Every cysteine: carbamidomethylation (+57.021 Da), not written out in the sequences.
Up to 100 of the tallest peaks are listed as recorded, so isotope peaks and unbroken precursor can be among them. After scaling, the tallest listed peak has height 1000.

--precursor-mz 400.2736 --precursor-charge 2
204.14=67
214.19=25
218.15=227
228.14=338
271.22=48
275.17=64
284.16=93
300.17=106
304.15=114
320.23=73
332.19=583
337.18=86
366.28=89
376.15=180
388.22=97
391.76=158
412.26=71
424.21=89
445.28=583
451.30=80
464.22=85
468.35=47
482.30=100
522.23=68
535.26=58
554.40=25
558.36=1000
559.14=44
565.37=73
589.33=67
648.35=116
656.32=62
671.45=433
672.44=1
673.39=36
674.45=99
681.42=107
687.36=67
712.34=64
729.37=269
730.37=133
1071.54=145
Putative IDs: {"KLIIGGAK": "99%"}
PTMs: none; Formula: C37H70N10O9; Precursor mass error: -0.1 ppm; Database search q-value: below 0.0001; Measured neutral mass: 798.533 Da
Assignments: y2 218.15, y3 275.17, y4 332.19, y5 445.28, y6 558.36, y7 671.45, b4 468.35, b6-NH3 565.37, a2 214.19, parent-NH3++ 391.76

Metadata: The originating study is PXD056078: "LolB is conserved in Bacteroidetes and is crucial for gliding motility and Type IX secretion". Taxonomy: Flavobacterium johnsoniae. Enzyme: trypsin. Instrument used: timsTOF Pro.